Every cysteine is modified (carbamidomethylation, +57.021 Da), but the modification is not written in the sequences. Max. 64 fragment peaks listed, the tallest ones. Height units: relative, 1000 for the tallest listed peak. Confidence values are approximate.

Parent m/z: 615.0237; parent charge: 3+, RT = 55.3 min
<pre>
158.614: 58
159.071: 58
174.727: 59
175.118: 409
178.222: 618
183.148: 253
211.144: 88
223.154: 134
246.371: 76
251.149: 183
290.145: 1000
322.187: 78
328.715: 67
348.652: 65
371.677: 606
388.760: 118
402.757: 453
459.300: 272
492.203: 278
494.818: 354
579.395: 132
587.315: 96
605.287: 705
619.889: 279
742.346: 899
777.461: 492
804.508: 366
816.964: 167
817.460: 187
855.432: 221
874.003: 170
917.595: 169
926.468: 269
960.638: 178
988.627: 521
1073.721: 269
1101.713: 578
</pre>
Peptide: PILRVPQLAIHLSDDR
Probability: 0.99
Modified residues: none
Molecular formula: C82H139N25O23
Explained intensity: 87%
Protein: Probable M18 family aminopeptidase 2 (apeB, I7FLC6)
Neutral mass: 1842.049 Da
Order taken from the database: P1-I2, L3-V5, P6-Q7, S13-D14
Assigned peaks: 175.118 -> y(1)+, 290.145 -> y(2)+, 492.203 -> y(4)+, 605.287 -> y(5)+, 742.346 -> y(6)+, 371.677 -> y(6)++, 855.432 -> y(7)+, 926.468 -> y(8)+, 816.964 -> y(14)++, 211.144 -> b(2)+, 579.395 -> b(5)+, 804.508 -> b(7)+, 402.757 -> b(7)++, 917.595 -> b(8)+, 459.300 -> b(8)++, 988.627 -> b(9)+, 494.818 -> b(9)++, 1101.713 -> b(10)+, 619.889 -> b(11)++, 777.461 -> b(14)++, 183.148 -> a(2)+, 960.638 -> a(9)+, 1073.721 -> a(10)+, 223.154 -> int(IH-CO), 251.149 -> int(IH), 322.187 -> int(AIH), 817.460 -> y(14)++ M+1

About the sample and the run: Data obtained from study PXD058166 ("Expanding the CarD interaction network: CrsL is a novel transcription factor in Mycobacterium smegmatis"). Source organism: Mycolicibacterium smegmatis. Conditions of this sample: material: cells; genotype: ApeB-FLAG; treatment: anhydrotetracycline induction; dose: 10 ng/mL anhydrotetracycline; time: exponential phase (6 h); medium: Middlebrook 7H9 with 0.2% glycerol and 0.05% Tween 80; extract: anti-FLAG immunoprecipitation eluate. The digest was prepared with trypsin. Spectra from Orbitrap Fusion Lumos, fragmentation method HCD.